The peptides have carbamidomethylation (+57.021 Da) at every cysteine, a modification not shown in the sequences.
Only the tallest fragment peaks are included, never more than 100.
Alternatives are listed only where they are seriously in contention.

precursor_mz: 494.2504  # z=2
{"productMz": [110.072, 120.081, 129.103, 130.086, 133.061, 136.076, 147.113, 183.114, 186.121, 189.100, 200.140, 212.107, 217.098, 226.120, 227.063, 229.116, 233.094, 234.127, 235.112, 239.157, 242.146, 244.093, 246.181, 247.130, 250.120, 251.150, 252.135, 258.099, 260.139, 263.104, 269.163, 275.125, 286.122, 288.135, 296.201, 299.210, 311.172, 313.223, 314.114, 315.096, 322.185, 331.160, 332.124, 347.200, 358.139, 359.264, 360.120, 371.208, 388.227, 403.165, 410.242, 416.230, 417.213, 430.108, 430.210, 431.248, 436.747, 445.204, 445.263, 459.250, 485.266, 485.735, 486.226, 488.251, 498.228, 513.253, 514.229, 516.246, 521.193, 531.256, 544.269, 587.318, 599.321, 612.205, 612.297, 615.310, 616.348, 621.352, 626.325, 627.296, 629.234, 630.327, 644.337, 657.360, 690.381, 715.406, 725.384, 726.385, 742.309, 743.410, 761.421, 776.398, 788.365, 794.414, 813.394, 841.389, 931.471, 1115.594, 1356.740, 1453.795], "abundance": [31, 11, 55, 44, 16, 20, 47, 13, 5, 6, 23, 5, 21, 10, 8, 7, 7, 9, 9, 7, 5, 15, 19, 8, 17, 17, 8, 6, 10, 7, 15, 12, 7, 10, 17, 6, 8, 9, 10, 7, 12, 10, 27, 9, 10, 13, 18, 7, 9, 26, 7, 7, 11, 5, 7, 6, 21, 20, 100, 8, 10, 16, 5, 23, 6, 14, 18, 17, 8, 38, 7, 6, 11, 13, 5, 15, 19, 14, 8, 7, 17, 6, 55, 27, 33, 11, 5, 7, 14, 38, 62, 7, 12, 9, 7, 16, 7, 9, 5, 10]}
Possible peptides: {"KAS(ph)FDLVK": "secure"}
Modifications: phosphorylation on S3
Elemental formula: C42H71N10O15P
Mass error: +2.5 ppm
Share of listed intensity explained: 46%
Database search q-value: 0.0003
Stretches of unproven order: F4-D5
What each peak is: F immonium (120.081), y1-H2O (129.103), y1-NH3 (130.086), y1 (147.113), b2-NH3 (183.114), b2 (200.140), y2 (246.181), int(FD) (263.104), b3-H3PO4 (269.163), y3 (359.264), b4-H3PO4 (416.230), y7^2+ (430.210), p-H3PO4^2+ (445.263), p-NH3^2+ (485.735), b5-H3PO4 (531.256), b5-NH3 (612.205), y5 (621.352), b5 (629.234), b6-H3PO4 (644.337), y6-H3PO4 (690.381), b6 (742.309), b7-H3PO4 (743.410), y7-H3PO4 (761.421), y6 (788.365), a7 (813.394), b7 (841.389)
Another precursor seems to contribute: DQNYPGAIAIHHPNVAEK, 4+, precursor 494.25. Ions: b2 (244.093), b3 (358.139), y6 (657.360), y7 (794.414), y8 (931.471), y10 (1115.594), y13 (1356.740), y14 (1453.795)

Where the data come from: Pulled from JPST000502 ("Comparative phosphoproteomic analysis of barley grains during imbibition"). Proteins were digested with trypsin. MS instrument: TripleTOF 5600.